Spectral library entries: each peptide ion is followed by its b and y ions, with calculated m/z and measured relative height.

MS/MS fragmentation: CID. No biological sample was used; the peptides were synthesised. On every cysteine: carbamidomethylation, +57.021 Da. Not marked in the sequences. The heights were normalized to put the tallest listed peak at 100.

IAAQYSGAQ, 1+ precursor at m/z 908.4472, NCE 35
362.167 1 y4+ | 384.224 1 b4+ | 525.230 17 y5+ | 547.287 14 b5+ | 634.320 13 b6+
653.289 12 y6+ | 691.341 11 b7+ | 724.326 21 y7+ | 762.378 100 b8+ | 795.363 2 y8+

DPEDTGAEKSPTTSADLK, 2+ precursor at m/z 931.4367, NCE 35
342.130 1 b3+ | 686.263 2 b7+ | 703.362 10 y14++ | 744.328 2 b15++ | 760.876 6 y15++
801.842 3 b16++ | 815.305 4 b8+ | 825.397 4 y16++ | 832.441 6 y8+ | 873.923 100 y17++
919.473 7 y9+ | 1030.432 3 b10+ | 1047.568 4 y10+ | 1176.611 3 y11+ | 1247.648 1 y12+
1304.669 2 y13+ | 1405.717 2 y14+ | 1487.650 3 b15+ | 1602.677 5 b16+

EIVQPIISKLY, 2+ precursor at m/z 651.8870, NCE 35
243.134 10 b2+ | 295.165 19 y2+ | 342.202 8 b3+ | 368.734 3 y6++ | 417.260 3 y7++
423.260 10 y3+ | 470.261 20 b4+ | 481.289 6 y8++ | 504.808 21 b9++ | 510.292 35 y4+
530.824 7 y9++ | 561.350 69 b10++ | 567.314 2 b5+ | 587.366 1 y10++ | 623.376 30 y5+
680.398 7 b6+ | 736.460 2 y6+ | 793.482 17 b7+ | 833.513 100 y7+ | 880.514 9 b8+
961.572 12 y8+ | 1008.609 28 b9+ | 1060.640 12 y9+ | 1121.693 28 b10+

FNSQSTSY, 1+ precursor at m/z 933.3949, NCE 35
262.119 4 b2+ | 269.113 3 y2+ | 349.151 11 b3+ | 370.161 7 y3+ | 457.193 11 y4+
477.209 70 b4+ | 564.241 62 b5+ | 585.251 34 y5+ | 665.289 76 b6+ | 672.284 79 y6+
752.321 100 b7+ | 786.326 7 y7+

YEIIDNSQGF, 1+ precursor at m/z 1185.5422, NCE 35
351.166 4 y3+ | 406.197 15 b3+ | 438.198 5 y4+ | 519.281 9 b4+ | 552.241 18 y5+
634.308 24 b5+ | 667.268 38 y6+ | 748.351 36 b6+ | 780.352 54 y7+ | 835.383 51 b7+
893.436 1 y8+ | 963.442 100 b8+ | 1020.463 81 b9+

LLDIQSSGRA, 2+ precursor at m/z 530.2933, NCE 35
227.175 13 b2+ | 239.124 2 y5++ | 246.156 2 y2+ | 303.178 7 y3+ | 342.202 20 b3+
359.696 2 y7++ | 390.210 12 y4+ | 417.209 11 y8++ | 455.286 23 b4+ | 473.751 9 y9++
477.242 85 y5+ | 485.769 100 b9++ | 583.345 11 b5+ | 605.300 30 y6+ | 670.377 7 b6+
718.384 11 y7+ | 757.409 8 b7+ | 814.430 4 b8+ | 833.411 51 y8+ | 946.495 2 y9+